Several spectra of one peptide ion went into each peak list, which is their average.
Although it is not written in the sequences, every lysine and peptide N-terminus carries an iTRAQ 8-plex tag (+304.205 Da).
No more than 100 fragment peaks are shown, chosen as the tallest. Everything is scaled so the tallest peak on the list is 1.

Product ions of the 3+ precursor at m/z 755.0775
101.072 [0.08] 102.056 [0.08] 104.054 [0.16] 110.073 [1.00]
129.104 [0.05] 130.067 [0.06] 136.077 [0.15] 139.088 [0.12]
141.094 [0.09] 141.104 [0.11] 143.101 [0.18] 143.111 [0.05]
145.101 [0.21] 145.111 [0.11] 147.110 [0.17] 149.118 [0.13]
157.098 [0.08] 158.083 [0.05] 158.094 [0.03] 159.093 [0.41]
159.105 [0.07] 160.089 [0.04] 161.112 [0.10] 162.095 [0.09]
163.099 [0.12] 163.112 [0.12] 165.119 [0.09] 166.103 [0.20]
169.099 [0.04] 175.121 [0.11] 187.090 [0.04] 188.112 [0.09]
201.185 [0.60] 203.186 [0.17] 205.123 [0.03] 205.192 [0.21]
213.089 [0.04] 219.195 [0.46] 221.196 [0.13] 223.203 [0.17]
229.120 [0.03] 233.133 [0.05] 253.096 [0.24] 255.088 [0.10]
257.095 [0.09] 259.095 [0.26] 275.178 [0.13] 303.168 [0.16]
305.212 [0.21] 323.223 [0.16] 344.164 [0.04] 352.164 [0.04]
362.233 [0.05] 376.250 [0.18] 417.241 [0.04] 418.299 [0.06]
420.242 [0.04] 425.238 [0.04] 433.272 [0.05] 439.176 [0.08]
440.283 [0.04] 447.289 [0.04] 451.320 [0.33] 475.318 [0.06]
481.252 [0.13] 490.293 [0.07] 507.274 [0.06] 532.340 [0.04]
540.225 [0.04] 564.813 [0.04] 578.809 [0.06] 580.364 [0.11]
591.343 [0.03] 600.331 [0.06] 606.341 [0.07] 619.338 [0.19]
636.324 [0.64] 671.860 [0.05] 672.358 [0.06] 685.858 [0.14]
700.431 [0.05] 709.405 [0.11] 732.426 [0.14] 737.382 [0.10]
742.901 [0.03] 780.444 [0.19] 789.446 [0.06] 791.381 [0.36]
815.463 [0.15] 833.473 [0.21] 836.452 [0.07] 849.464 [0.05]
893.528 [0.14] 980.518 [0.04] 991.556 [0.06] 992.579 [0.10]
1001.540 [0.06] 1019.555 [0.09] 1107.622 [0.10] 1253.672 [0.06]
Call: ANELTWHDVLAEEK
Posterior probability: 99%
Molecular formula: C87[13C]14H159N25[15N]2O31; Protein: Uracil-DNA glycosylase (ung, P12295); Protein's organism: Escherichia coli
Matched peaks: 110.073 [immonium H], 636.324 [b8^2], 159.093 [immonium W], 451.320 [y1], 833.473 [b5], 305.212 [tag ion], 619.338 [b3], 780.444 [y4], 376.250 [b1], 815.463 [b5-H2O], 685.858 [b9^2], 893.528 [y5], 732.426 [b4], 580.364 [y2], 709.405 [y3], 1107.622 [y7], 1019.555 [b6], 439.176 [internal WHD], 102.056 [immonium E], 490.293 [b2], 991.556 [a6], 1001.540 [b6-H2O], 578.809 [b7^2], 540.225 [internal TWHD], 352.164 [internal HDV], 591.343 [a3]

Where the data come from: The sample material stems from Escherichia coli. Fragmented using HCD.